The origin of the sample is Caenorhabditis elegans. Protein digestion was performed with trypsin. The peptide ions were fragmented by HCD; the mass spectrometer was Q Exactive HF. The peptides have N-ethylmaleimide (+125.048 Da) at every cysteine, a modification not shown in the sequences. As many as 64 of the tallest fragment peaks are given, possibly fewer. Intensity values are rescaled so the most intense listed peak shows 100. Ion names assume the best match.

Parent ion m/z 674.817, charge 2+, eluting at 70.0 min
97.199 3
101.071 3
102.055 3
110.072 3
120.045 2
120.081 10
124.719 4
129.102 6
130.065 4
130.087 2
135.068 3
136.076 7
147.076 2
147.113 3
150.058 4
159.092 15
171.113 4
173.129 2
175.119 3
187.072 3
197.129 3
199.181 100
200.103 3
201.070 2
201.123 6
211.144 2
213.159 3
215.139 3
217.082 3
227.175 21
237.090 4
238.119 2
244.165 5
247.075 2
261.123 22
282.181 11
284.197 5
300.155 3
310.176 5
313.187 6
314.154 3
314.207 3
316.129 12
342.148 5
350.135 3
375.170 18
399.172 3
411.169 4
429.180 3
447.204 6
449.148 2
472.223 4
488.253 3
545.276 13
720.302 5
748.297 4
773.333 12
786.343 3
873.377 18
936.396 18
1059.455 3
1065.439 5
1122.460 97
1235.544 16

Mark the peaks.
102.055  imm E
129.102  y1-H2O
130.087  y1-NH3
136.076  imm Y
147.113  y1
171.113  internal IG
187.072  internal GE
199.181  a2
227.175  b2
284.197  b3
300.155  internal IGE
314.154  internal LC-CO
342.148  internal LC
350.135  internal GEY
375.170  y2
399.172  internal CGL
449.148  internal YCG
488.253  y3
545.276  y4
773.333  y5
786.343  b6-H2O
936.396  y6
1065.439  y7
1122.460  y8
1235.544  y9

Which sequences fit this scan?
IIGEYCGLCK
Conf.: 0.99

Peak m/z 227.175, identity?
Peak at m/z 227.175, assigned b2: the first 2 residues (II), charge 1+.

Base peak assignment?
The peak at m/z 199.181 belongs to a2, i.e. the first 2 residues (II), charge 1+, minus CO.